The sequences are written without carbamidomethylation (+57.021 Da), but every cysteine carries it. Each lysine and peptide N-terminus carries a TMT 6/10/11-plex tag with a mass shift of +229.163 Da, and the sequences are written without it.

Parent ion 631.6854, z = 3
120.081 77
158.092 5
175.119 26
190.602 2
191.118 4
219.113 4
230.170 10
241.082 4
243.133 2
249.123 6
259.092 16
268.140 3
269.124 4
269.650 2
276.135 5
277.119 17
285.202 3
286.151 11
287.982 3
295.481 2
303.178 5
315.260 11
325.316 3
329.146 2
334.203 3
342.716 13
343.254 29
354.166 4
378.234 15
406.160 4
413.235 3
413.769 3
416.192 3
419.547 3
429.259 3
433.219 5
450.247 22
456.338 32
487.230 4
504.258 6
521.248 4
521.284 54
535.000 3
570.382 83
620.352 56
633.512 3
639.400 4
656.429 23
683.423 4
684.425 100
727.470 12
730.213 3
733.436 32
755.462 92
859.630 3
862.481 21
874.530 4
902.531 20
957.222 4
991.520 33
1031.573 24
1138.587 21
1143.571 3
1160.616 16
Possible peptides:
#1 LLNNAFEELVAFQR: 0.99
Modifications: only the fixed ones
Elemental formula: C84[13C]4H138N21[15N]O24
Monoisotopic mass: 1892.0359 Da
Precursor error: -0.8 ppm
Matched intensity: 89%
Bonds covered: 13 of 13
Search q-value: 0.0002
Protein: DNA replication licensing factor MCM3 (MCM3, P25205)
Precursor neutral mass: 1892.034 Da
Explained peaks:
- b4, 684.43
- b5, 755.46
- b3, 570.38
- imm F, 120.08
- y5, 620.35
- y4, 521.28
- y8, 991.52
- b2, 456.34
- y6, 733.44
- b1, 343.25
- y1, 175.12
- b7, 1031.57
- a4, 656.43
- y3, 450.25
- y9, 1138.59
- y7, 862.48
- b6, 902.53
- FE internal, 277.12
- EE internal, 259.09
- b8, 1160.62
- a5, 727.47
- y2-NH3, 286.15
- a1, 315.26
- tag ion, 230.17
- FE-CO internal, 249.12
- y4-NH3, 504.26
- y3-NH3, 433.22
- FQ internal, 276.14
- y2, 303.18
- y1-NH3, 158.09
- EE-H2O internal, 241.08
- AF internal, 219.11
- a6, 874.53
- AF-CO internal, 191.12
- FEE internal, 406.16
- EL internal, 243.13

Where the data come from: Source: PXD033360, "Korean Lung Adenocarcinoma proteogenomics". The sample analysed here came from Homo sapiens. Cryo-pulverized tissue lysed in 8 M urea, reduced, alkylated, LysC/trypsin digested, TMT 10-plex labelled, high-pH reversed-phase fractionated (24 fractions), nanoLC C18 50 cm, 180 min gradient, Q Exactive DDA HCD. Sample conditions: material: lung tissue; clinical group: never-smoker lung adenocarcinoma without EGFR or ALK alteration; extract: tryptic peptides, high-pH reversed-phase fraction, global proteome; fraction: 17. Enzyme: trypsin. Spectra were acquired by HCD fragmentation; the instrument was Q Exactive.